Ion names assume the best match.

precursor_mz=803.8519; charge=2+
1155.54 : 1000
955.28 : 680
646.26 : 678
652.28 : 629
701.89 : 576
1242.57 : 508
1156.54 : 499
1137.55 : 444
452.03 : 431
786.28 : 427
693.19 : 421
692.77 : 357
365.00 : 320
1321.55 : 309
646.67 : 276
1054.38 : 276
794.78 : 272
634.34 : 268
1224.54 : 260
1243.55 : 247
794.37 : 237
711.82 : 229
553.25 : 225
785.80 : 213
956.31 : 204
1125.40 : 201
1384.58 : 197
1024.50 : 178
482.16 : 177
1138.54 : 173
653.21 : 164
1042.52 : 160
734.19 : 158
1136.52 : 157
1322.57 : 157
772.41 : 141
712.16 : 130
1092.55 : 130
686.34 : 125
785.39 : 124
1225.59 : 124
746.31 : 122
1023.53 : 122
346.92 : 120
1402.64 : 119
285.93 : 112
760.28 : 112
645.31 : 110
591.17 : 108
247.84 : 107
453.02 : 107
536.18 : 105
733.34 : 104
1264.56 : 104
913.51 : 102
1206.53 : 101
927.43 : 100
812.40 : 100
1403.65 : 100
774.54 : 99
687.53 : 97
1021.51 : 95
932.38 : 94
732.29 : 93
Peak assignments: b10 (1155.54), y7 (955.28), b6 (652.28), b12^2 (701.89), b11 (1242.57), b10 13C (1156.54), b10-18 (1137.55), y3 (452.03), y2 (365.00), y11 (1321.55), y8 (1054.38), p-18^2 (794.78), b6-18 (634.34), y10 or b11-18 (1224.54), b11 13C (1243.55), b7-18 (794.37), b5 (553.25), y7 13C (956.31), y9 (1125.40), b12-18 (1384.58), b9-18 (1024.50), b4 (482.16), b10-18 13C (1138.54), b6 13C (653.21), b9 (1042.52), y11 13C (1322.57), b12 (1402.64), y3 13C (453.02), b5-17 (536.18), b8 (927.43), b7 (812.40), b12 13C (1403.65)
Proposed peptide: ERPVAVC(cam)DDISC(cam)W
Est. probability: 0.99
Modifications: carbamidomethylation on C7 and carbamidomethylation on C12
Chemical formula: C67H103N19O23S2
Calculated mass: 1605.6916 Da
Share of listed intensity explained: 63%
Cleavages seen: 10 of 12
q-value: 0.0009
Precursor neutral mass: 1605.689 Da
Order not shown by the fragments: E1-R2, P3-V4

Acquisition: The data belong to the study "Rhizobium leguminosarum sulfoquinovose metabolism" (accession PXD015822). The sample originates from Rhizobium cf. leguminosarum. The sample: material: whole cell lysate; treatment: sulfoquinovose. Digestion: trypsin. Data were collected with CID fragmentation on LTQ Orbitrap Elite. Expect fragment mass errors of up to 0.5 m/z.